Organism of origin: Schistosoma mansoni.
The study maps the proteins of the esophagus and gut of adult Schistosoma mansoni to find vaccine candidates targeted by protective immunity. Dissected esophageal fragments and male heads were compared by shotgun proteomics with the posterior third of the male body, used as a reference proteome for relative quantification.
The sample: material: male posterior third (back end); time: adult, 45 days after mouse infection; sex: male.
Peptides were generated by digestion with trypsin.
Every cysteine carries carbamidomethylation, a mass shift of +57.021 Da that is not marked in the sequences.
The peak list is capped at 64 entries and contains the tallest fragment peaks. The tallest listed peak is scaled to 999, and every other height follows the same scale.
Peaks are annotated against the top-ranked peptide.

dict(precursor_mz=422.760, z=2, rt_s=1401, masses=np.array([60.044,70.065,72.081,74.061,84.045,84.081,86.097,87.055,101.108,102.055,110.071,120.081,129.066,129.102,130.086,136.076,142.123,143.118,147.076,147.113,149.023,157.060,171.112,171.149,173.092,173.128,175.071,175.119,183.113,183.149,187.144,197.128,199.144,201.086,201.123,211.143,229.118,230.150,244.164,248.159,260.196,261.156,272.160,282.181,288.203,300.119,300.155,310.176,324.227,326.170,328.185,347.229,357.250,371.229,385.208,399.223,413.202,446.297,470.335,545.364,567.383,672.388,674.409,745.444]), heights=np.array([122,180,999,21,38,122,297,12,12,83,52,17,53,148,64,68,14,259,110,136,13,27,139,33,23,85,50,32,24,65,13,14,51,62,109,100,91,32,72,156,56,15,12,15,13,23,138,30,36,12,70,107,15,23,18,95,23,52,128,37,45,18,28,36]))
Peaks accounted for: 147.113 -> y1 +K; 248.159 -> y2 +T; 347.229 -> y3 +V; 446.297 -> y4 +V; 545.364 -> y5 +V; 674.409 -> y6 +E; 745.444 -> y7 +A; 171.112 -> b2 +VA; 300.155 -> b3 +E; 399.223 -> b4 +V; 129.102 -> y1-H2O; 130.086 -> y1-NH3; 230.150 -> y2-H2O; 143.118 -> a2; 272.160 -> a3; 371.229 -> a4; 171.149 -> internal VV-CO; 173.092 -> internal AE-CO; 173.128 -> internal VT-CO; 183.113 -> internal VT-H2O; 199.144 -> internal VV; 201.086 -> internal AE; 201.123 -> internal VT; 229.118 -> internal EV; 310.176 -> internal EVV-H2O; 328.185 -> internal EVV; 72.081 -> imm. V; 74.061 -> imm. T; 84.045 -> imm. E-H2O; 84.081 -> imm. K-NH3; 101.108 -> imm. K; 102.055 -> imm. E
Top hit: VAEVVVTK
ID confidence: firm
Other contenders: none
Calculated monoisotopic mass: 843.5066 Da
Observed mass: 843.505 Da
Residues the ladder does not order: none